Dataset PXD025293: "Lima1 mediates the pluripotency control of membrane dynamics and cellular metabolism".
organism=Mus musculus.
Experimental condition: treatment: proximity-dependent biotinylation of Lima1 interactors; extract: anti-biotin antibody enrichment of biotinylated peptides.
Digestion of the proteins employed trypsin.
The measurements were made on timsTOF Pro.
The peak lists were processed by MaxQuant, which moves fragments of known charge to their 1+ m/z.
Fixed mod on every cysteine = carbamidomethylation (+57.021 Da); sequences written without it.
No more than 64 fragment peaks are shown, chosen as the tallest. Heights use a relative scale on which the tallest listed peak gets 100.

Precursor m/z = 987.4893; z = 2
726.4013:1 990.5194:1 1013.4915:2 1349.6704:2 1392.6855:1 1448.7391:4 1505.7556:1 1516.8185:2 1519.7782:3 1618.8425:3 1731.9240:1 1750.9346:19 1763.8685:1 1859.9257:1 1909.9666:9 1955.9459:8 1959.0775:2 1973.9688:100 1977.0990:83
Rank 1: NPTFM(ox)GLALHCIANVGSR - low, 60%
What each peak is:
mz,ion
1013.4915,y9
1859.9257,y17
1973.9688,prec